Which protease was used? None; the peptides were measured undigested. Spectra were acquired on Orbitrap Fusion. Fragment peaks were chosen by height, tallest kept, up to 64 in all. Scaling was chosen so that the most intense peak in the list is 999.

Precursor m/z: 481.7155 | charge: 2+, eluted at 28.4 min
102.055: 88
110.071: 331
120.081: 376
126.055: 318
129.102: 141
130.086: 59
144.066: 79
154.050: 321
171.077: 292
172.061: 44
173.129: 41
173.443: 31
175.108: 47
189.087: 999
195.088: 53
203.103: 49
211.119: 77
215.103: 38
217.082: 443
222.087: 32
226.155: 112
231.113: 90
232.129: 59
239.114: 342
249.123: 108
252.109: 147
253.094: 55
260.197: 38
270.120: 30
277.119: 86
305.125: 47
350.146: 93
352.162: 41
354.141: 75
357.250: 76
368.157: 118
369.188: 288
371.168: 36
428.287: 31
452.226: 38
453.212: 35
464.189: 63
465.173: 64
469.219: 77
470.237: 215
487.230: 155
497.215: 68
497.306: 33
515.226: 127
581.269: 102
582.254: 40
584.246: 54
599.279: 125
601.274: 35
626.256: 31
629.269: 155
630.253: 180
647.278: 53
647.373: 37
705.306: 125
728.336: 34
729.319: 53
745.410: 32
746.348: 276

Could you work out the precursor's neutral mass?
961.416 Da, i.e. (m/z − 1.00728) × 2.

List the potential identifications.
SEFETHNV
Conf.: 99%

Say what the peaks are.
a2 (189.09), b2 (217.08), imm F (120.08), internal TH (239.11), imm H (110.07), y3 (369.19), y6 (746.35), y4 (470.24), internal HN (252.11), internal FETH (515.23), y5 (599.28), internal ETH (368.16), internal EF-CO (249.12), y5-H2O (581.27), internal ETH-H2O (350.15), imm E (102.06), internal EF (277.12), internal TH-CO (211.12), y2 (232.13), y6-NH3 (729.32), y3-NH3 (352.16), y5-NH3 (582.25), y2-NH3 (215.10), y4-H2O (452.23), y4-NH3 (453.21), y6-H2O (728.34)